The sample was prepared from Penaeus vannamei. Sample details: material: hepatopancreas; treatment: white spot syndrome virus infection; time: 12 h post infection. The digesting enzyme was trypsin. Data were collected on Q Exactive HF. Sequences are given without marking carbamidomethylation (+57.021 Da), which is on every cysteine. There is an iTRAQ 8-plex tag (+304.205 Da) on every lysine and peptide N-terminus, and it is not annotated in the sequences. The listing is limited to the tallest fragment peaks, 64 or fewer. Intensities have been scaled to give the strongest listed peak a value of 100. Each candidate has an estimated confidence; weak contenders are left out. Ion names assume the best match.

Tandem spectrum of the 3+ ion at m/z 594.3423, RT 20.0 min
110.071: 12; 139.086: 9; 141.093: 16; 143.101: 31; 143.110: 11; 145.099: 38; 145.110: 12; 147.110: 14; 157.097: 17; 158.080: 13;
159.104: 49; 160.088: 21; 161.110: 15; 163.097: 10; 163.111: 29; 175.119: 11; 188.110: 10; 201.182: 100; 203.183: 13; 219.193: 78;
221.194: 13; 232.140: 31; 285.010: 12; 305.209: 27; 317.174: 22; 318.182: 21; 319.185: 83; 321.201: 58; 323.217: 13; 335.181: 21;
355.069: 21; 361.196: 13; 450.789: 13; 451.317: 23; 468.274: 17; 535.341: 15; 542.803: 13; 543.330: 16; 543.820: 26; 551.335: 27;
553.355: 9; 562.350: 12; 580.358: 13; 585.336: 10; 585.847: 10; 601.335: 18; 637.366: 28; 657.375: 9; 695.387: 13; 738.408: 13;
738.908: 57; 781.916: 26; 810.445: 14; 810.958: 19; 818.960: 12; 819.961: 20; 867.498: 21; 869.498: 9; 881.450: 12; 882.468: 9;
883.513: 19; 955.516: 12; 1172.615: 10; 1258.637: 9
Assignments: 451.32 y1 +K, 580.36 y2 +E, 695.39 y3 +D, 881.45 y5 +AD, 657.38 y6++ +K, 468.27 b1 +Y, 450.79 b2++ +K, 543.82 b4++ +AD, 601.34 b5++ +D, 562.35 y2-H2O, 305.21 intact tag
Call: YKADDEK
Posterior probability: 90%
Also possible: none
PTMs: only the fixed ones
Calculated mass: 1780.0135 Da
Error: -4.7 ppm
Share of listed intensity explained: 13%
Backbone bonds with an ion: 5 of 6
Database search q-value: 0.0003
Neutral mass: 1780.005 Da